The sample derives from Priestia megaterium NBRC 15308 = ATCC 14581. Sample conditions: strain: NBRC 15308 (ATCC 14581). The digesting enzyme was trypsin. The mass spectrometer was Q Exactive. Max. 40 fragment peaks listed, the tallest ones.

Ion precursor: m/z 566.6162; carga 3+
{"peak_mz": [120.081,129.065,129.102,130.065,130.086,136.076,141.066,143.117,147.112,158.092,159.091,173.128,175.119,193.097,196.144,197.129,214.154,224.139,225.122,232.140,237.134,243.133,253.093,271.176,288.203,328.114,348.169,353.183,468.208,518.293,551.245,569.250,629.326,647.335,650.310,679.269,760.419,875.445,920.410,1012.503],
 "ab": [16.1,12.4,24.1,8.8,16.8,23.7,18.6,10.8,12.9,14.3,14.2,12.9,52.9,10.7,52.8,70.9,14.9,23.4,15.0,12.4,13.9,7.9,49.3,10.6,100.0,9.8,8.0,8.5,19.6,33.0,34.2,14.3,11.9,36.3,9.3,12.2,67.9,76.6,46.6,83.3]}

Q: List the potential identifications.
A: QLEDTVHDIETELR, probability 0.99

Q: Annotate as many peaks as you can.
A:
ion	m/z
y1	175.119
y2	288.203
y4	518.293
y5	647.335
y6	760.419
y7	875.445
y8	1012.503
y1-NH3	158.092
y2-NH3	271.176
y5-H2O	629.326
b2-H2O	224.139
b2-NH3	225.122
b3-H2O	353.183
b4-H2O	468.208
b5-H2O	569.250
b8-H2O	920.410
a2	214.154
int. VH	237.134
int. LE	243.133
int. HD	253.093

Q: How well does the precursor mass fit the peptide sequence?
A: With a calculated m/z of 566.6162, the error comes to 0.0 ppm.

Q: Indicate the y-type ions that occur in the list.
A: y1, y2, y4, y5, y6, y7 and y8.

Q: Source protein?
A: Transcriptional repressor NrdR (nrdR, A0A0B6A8A3), residues 83 to 96.

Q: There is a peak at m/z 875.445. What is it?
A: The peak at m/z 875.445 is the ion y7, which here means the last 7 residues (DIETELR), charge 1+.